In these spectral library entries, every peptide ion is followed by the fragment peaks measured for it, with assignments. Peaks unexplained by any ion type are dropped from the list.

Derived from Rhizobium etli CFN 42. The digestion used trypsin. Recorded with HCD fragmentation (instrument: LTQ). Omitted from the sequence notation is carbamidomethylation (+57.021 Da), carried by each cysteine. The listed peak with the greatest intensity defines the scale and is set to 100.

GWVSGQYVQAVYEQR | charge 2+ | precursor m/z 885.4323
175.119, 21 y1
187.108, 10 int. VS
216.114, 18 a2
244.109, 100 b2
273.120, 11 int. SGQ
303.178, 23 y2
343.178, 16 b3
432.222, 16 y3
436.183, 8 int. SGQY
595.285, 40 y4
694.354, 20 y5
765.391, 35 y6
778.353, 7 b7
876.424, 12 p-H2O++
893.449, 66 y7
992.518, 56 y8
1155.581, 73 y9
1266.611, 7 y10-NH3
1283.642, 18 y10
1340.663, 52 y11
1410.679, 11 y12-NH3
1427.694, 84 y12
1526.767, 11 y13
Probability: 0.99

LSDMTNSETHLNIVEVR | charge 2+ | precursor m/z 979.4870
110.071, 10 imm. H
175.119, 93 y1
274.188, 92 y2
298.140, 27 b3-H2O
316.151, 62 b3
403.231, 45 y3
502.299, 55 y4
615.383, 24 y5
648.850, 12 y11++
705.875, 12 y12++
729.425, 74 y6
756.392, 30 y13++
821.916, 41 y14++
842.508, 71 y7
879.426, 21 y15++
922.941, 12 y16++
970.475, 42 p-H2O++
970.982, 97 p-NH3++
1080.617, 100 y9
1116.460, 26 b10
1209.657, 68 y10
1229.543, 22 b11
1296.695, 86 y11
1343.580, 24 b12
1393.706, 20 y12-NH3
1410.732, 81 y12
1456.672, 25 b13
1511.779, 56 y13
1555.739, 12 b14
1684.786, 11 b15
Probability: 0.99

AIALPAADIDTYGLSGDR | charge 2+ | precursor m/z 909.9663
157.134, 16 a2
175.120, 14 y1
185.129, 27 b2
256.166, 70 b3
355.162, 10 int. PAAD
725.846, 17 y14++
868.414, 18 y8
983.446, 17 y9
1096.530, 16 y10
1211.557, 15 y11
1282.595, 16 y12
1353.634, 11 y13
1450.686, 100 y14
Probability: 0.99

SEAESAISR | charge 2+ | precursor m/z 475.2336
173.093, 19 int. EA-CO
175.119, 29 y1
189.088, 52 a2
201.088, 16 int. EA
217.083, 52 b2
262.152, 15 y2
288.120, 16 b3
375.236, 9 y3
446.274, 14 y4
533.306, 51 y5
662.349, 33 y6
733.385, 100 y7
Probability: 0.99